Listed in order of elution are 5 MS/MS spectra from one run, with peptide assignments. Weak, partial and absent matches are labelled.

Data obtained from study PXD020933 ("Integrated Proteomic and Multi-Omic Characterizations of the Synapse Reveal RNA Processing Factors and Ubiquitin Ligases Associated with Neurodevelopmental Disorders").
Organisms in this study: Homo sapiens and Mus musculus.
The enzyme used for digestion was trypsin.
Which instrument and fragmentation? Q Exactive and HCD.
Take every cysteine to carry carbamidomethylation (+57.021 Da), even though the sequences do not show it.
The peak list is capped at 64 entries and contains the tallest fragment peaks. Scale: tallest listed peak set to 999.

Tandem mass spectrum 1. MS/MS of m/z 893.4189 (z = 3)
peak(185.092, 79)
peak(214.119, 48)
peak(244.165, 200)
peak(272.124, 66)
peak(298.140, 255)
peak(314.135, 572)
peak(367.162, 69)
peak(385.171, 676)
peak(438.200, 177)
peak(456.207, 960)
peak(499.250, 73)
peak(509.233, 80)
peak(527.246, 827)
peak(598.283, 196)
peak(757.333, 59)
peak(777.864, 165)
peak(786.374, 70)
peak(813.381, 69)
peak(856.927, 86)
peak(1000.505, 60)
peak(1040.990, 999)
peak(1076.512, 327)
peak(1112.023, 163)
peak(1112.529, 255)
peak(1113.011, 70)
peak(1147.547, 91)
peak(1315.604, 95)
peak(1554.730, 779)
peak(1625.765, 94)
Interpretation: (ac)-AAEAAAAPAESAAPAAGEEPSKEEGEPK
Certainty: low, 40%
Not ruled out: something unlisted (low, 60%)
Fragment annotation:
peak(185.092, 79) <b2>
peak(214.119, 48) <internal AAA>
peak(244.165, 200) <y2>
peak(272.124, 66) <internal AEA>
peak(298.140, 255) <internal PAE>
peak(314.135, 572) <b3>
peak(367.162, 69) <b4-H2O>
peak(385.171, 676) <b4>
peak(438.200, 177) <b5-H2O>
peak(456.207, 960) <b5>
peak(499.250, 73) <a6>
peak(509.233, 80) <b6-H2O>
peak(527.246, 827) <b6>
peak(598.283, 196) <b7>
peak(757.333, 59) <?>
peak(777.864, 165) <y15++>
peak(786.374, 70) <?>
peak(813.381, 69) <y16++>
peak(856.927, 86) <?>
peak(1000.505, 60) <y9>
peak(1040.990, 999) <y21++>
peak(1076.512, 327) <y22++>
peak(1112.023, 163) <y23++>
peak(1112.529, 255) <y23++ 13C>
peak(1113.011, 70) <?>
peak(1147.547, 91) <y24++>
peak(1315.604, 95) <y12>
peak(1554.730, 779) <y15>
peak(1625.765, 94) <y16>

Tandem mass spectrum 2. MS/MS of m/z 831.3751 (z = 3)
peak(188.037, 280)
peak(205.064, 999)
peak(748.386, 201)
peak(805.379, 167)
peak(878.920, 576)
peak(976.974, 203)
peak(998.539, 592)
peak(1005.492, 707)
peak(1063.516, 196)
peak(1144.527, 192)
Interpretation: GM(ox)YDGPVFDLTTT(ph)PKGGTPAGSAR
Certainty: low, 50%
Not ruled out: GM(ox)YDGPVFDLT(ph)TTPKGGTPAGSAR (very low, 20%); GM(ox)YDGPVFDLTT(ph)TPKGGTPAGSAR (very low, 15%); something unlisted (very low, 15%)
Protein: Dihydropyrimidinase-related protein 3 (DPYSL3, Q14195); Organism: Homo sapiens
Fragment annotation under the best match:
peak(188.037, 280) <?>
peak(205.064, 999) <b2>
peak(748.386, 201) <?>
peak(805.379, 167) <y16++>
peak(878.920, 576) <y17++>
peak(976.974, 203) <y19++>
peak(998.539, 592) <y11>
peak(1005.492, 707) <y20++>
peak(1063.516, 196) <?>
peak(1144.527, 192) <y22++>

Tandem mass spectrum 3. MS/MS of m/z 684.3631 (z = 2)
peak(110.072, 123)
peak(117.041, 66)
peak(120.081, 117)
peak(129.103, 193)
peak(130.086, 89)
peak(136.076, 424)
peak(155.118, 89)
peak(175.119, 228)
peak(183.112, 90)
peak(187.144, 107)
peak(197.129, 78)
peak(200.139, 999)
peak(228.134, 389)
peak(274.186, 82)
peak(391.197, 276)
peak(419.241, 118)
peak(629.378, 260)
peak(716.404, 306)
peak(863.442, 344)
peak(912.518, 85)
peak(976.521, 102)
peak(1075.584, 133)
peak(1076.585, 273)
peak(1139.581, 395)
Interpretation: NIYLM(ox)SPLPFR as its M+1 isotope
Certainty: high, 99%
Modifications: oxidation on M5; Explained intensity: 81%; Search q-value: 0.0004; Protein: Isoform 12 of Sorbin and SH3 domain-containing protein 1 (SORBS1, Q9BX66-12); Organism: Homo sapiens; Stretches of unproven order: N1-I2, P7-L8, P9-F10
Fragment annotation:
peak(110.072, 123) <?>
peak(117.041, 66) <?>
peak(120.081, 117) <immonium F>
peak(129.103, 193) <?>
peak(130.086, 89) <?>
peak(136.076, 424) <immonium Y>
peak(155.118, 89) <?>
peak(175.119, 228) <y1>
peak(183.112, 90) <?>
peak(187.144, 107) <?>
peak(197.129, 78) <?>
peak(200.139, 999) <a2>
peak(228.134, 389) <b2>
peak(274.186, 82) <?>
peak(391.197, 276) <b3>
peak(419.241, 118) <y3>
peak(629.378, 260) <y5>
peak(716.404, 306) <y6>
peak(863.442, 344) <y7>
peak(912.518, 85) <?>
peak(976.521, 102) <y8>
peak(1075.584, 133) <y9-CH4SO>
peak(1076.585, 273) <y9-CH4SO 13C>
peak(1139.581, 395) <y9>

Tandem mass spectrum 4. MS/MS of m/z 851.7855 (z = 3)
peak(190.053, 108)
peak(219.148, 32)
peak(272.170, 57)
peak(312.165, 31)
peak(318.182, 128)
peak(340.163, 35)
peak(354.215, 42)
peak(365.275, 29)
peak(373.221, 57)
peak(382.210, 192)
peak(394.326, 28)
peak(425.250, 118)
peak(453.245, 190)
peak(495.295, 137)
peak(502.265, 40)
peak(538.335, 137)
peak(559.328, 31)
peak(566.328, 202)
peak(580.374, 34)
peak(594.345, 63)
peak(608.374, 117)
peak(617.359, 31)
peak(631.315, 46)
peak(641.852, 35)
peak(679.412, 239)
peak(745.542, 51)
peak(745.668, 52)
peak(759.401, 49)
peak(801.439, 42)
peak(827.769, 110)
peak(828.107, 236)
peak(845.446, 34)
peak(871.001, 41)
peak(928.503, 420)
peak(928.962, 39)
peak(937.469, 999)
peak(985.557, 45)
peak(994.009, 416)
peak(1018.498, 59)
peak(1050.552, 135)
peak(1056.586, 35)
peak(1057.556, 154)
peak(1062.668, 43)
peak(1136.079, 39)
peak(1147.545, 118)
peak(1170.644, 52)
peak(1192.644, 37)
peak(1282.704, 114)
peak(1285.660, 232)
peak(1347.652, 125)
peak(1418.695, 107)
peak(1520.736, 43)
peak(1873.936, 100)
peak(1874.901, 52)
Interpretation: APGGGLILPGSLTASLECVKEETPR as its M+1 isotope
Certainty: high, 99%
Modifications: only the fixed ones; Explained intensity: 66%; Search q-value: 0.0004; Protein: APC membrane recruitment protein 2 (AMER2, Q8N7J2); Organism: Homo sapiens; Stretches of unproven order: P9-T13, S15-L16, C18-V19, P24-R25
Fragment annotation:
peak(190.053, 108) <?>
peak(219.148, 32) <?>
peak(272.170, 57) <y2>
peak(312.165, 31) <a5>
peak(318.182, 128) <?>
peak(340.163, 35) <b5>
peak(354.215, 42) <?>
peak(365.275, 29) <?>
peak(373.221, 57) <y3>
peak(382.210, 192) <internal PGGGL>
peak(394.326, 28) <?>
peak(425.250, 118) <a6>
peak(453.245, 190) <b6>
peak(495.295, 137) <internal PGGGLI>
peak(502.265, 40) <y4>
peak(538.335, 137) <a7>
peak(559.328, 31) <?>
peak(566.328, 202) <b7>
peak(580.374, 34) <?>
peak(594.345, 63) <?>
peak(608.374, 117) <?>
peak(617.359, 31) <?>
peak(631.315, 46) <y5>
peak(641.852, 35) <?>
peak(679.412, 239) <b8>
peak(745.542, 51) <?>
peak(745.668, 52) <?>
peak(759.401, 49) <y6>
peak(801.439, 42) <?>
peak(827.769, 110) <y24+++>
peak(828.107, 236) <y24+++ 13C>
peak(845.446, 34) <p-H2O+++>
peak(871.001, 41) <?>
peak(928.503, 420) <?>
peak(928.962, 39) <y17-NH3++>
peak(937.469, 999) <y17++>
peak(985.557, 45) <?>
peak(994.009, 416) <y18++>
peak(1018.498, 59) <y8>
peak(1050.552, 135) <y19++>
peak(1056.586, 35) <?>
peak(1057.556, 154) <?>
peak(1062.668, 43) <?>
peak(1136.079, 39) <?>
peak(1147.545, 118) <y9>
peak(1170.644, 52) <?>
peak(1192.644, 37) <y23++>
peak(1282.704, 114) <?>
peak(1285.660, 232) <?>
peak(1347.652, 125) <y11>
peak(1418.695, 107) <y12>
peak(1520.736, 43) <?>
peak(1873.936, 100) <y17>
peak(1874.901, 52) <?>

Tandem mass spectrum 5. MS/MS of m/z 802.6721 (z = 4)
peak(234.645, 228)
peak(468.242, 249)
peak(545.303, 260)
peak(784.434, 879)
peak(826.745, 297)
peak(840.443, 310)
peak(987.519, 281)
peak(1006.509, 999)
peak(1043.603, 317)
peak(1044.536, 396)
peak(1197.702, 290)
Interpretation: LAHPVSLCGALDYLEPDLAEKNPPLFAQK as its M+1 isotope
Certainty: low, 60%
Not ruled out: something unlisted (low, 40%)
Fragment annotation:
peak(234.645, 228) <?>
peak(468.242, 249) <b9++>
peak(545.303, 260) <?>
peak(784.434, 879) <y14++>
peak(826.745, 297) <?>
peak(840.443, 310) <y15-NH3++>
peak(987.519, 281) <?>
peak(1006.509, 999) <b10>
peak(1043.603, 317) <?>
peak(1044.536, 396) <y18++>
peak(1197.702, 290) <?>